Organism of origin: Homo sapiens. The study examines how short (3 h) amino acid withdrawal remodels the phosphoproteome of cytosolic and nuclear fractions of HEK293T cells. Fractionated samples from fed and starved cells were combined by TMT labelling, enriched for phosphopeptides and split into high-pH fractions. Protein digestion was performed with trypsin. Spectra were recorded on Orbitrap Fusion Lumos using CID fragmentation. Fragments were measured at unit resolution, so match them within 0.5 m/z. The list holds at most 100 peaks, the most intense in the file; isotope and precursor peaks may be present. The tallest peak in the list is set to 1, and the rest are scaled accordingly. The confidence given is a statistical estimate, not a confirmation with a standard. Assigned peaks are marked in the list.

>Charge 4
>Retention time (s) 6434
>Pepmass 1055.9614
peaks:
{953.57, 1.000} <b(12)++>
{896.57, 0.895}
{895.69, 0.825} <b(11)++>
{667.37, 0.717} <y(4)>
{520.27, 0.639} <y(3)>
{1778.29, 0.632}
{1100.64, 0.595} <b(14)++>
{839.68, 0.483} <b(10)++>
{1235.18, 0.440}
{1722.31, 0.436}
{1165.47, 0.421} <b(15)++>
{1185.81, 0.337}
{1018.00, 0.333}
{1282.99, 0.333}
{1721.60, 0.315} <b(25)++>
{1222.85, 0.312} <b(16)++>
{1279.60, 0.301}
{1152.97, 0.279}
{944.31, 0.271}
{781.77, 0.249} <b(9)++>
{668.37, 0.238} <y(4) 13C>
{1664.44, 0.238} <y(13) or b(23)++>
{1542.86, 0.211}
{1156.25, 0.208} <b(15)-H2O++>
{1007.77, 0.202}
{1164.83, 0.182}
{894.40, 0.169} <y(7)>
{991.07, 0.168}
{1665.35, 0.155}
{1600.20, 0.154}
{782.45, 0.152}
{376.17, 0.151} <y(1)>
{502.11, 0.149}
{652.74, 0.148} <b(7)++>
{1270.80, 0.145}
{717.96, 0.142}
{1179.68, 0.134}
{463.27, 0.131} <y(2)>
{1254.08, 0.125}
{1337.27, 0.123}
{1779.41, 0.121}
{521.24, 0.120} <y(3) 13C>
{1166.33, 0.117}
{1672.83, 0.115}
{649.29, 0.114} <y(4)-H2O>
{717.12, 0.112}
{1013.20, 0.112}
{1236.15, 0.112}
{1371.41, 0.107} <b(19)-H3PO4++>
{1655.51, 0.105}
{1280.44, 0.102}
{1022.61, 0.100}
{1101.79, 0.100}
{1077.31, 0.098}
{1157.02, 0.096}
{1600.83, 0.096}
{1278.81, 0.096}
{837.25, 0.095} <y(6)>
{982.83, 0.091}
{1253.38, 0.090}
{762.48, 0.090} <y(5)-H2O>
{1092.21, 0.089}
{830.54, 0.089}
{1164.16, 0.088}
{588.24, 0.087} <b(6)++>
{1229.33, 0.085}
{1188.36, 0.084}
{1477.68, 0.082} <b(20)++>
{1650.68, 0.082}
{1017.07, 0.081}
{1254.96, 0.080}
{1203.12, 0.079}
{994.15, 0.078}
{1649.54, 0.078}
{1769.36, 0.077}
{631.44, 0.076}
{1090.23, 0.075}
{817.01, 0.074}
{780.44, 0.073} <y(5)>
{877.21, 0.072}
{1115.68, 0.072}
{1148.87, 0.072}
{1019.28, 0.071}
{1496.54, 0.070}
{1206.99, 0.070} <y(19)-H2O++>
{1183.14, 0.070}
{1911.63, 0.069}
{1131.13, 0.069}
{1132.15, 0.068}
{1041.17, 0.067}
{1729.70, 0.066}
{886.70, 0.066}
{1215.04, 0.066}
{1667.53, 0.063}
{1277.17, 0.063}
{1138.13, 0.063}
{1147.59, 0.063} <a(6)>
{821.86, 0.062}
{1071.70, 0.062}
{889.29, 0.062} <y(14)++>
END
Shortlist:
1) [+229.1629]-K[+229.1629]DDNDEEEEDIDFFEDIDS[+79.9663]DEDEGGLFGSK[+229.1629] (0.99)
Molecular formula: C168[13C]12H266N36[15N]3O75P; Monoisotopic mass: 4219.8251 Da; Precursor mass error: -2.0 ppm; Bonds covered: 17 of 29; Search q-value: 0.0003; Protein match: U3 small nucleolar ribonucleoprotein protein MPP10 (MPHOSPH10, O00566); Residues: 224-253; Species: Homo sapiens; Precursor neutral mass: 4219.816 Da; Residues whose order the peaks leave open: K1-E6, I17-D20, E21-E23